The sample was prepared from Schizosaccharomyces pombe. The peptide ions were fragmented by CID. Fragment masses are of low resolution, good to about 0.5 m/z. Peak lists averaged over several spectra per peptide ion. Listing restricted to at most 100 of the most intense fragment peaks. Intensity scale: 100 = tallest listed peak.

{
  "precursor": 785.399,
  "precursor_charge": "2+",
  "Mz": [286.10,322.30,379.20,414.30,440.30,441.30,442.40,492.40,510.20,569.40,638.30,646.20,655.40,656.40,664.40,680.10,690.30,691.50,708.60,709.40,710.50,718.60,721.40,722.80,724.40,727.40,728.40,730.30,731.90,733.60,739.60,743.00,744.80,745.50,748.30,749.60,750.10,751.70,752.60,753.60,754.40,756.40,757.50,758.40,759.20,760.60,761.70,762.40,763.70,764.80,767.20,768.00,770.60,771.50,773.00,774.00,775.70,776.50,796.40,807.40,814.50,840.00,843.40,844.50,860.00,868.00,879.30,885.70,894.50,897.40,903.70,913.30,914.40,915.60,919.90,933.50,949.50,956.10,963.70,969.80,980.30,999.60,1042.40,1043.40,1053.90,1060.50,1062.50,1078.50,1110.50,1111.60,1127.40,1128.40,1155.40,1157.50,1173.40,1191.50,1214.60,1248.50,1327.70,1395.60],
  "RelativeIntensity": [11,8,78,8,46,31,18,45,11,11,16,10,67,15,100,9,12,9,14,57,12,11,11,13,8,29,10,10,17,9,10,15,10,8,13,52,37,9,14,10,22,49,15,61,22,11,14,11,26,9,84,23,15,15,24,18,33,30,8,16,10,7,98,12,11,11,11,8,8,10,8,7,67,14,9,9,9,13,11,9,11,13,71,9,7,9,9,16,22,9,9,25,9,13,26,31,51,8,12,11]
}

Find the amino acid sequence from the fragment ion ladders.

For the precursor at m/z 785.399 in charge state 2+, the neutral mass is 1568.783 Da.

y-ion ladder, read starting at the C-terminus, from H2O plus a proton (19.018):
y2 322.30: +303.28 = tentatively F + R, or M(+15.99) + R, order unknown
y3 379.20: +56.90 = G
y4 492.40: +113.20 = L/I
y5 655.40: +163.00 = Y
y6 756.40: +101.00 = T
y7 843.40: +87.00 = S
y8 914.40: +71.00 = A
y9 1042.40: +128.00 = K/Q
y10 1157.50: +115.10 = D
y11 1214.60: +57.10 = G
y12 1327.70: +113.10 = L/I
What remains between the final y ion and the whole peptide (MH+)? 242.09 = tentatively E + L/I, or K/Q + N, order unknown

b ions: N-terminus first, starting mass one proton (1.007):
b? 727.40: +726.39 = unidentified residues
b? 814.50: +87.10 = S
b? 1078.50: +264.00 = tentatively T + Y, order unknown
b? 1191.50: +113.00 = L/I
b? 1395.60: +204.10 = tentatively C + T, or F + G, or G + M(+15.99), order unknown
The whole peptide (MH+ - H2O) lies 156.18 above the last b ion, matching R

b 1395.60 plus y 322.30 differs from the neutral mass plus two protons by 147.10 = F

What the steps support is (242.09 Da)LGD(K/Q)ASTYLGFR; they leave the rest open. Mass does not tell L from I, so L stands for either.

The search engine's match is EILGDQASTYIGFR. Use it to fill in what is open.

242.09: EI, 242.127 by calculation
The peptide's calculated mass is 1568.783 Da.

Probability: 99%
Annotated peaks:
m/z 322.30: y2
m/z 379.20: y3
m/z 492.40: y4
m/z 510.20: b5-H2O
m/z 638.30: b6-H2O or y5-NH3
m/z 655.40: y5
m/z 664.40: y12^2
m/z 709.40: b7-H2O
m/z 710.50: b7-H2O M+1
m/z 727.40: b7
m/z 728.40: b7 M+1
m/z 756.40: y6
m/z 757.50: y6 M+1
m/z 796.40: b8-H2O
m/z 814.50: b8
m/z 843.40: y7
m/z 844.50: y7 M+1
m/z 897.40: b9-H2O or y8-NH3
m/z 914.40: y8
m/z 915.60: y8 M+1
m/z 1042.40: y9
m/z 1043.40: y9 M+1
m/z 1060.50: b10-H2O
m/z 1078.50: b10
m/z 1157.50: y10
m/z 1191.50: b11
m/z 1214.60: y11
m/z 1327.70: y12
m/z 1395.60: b13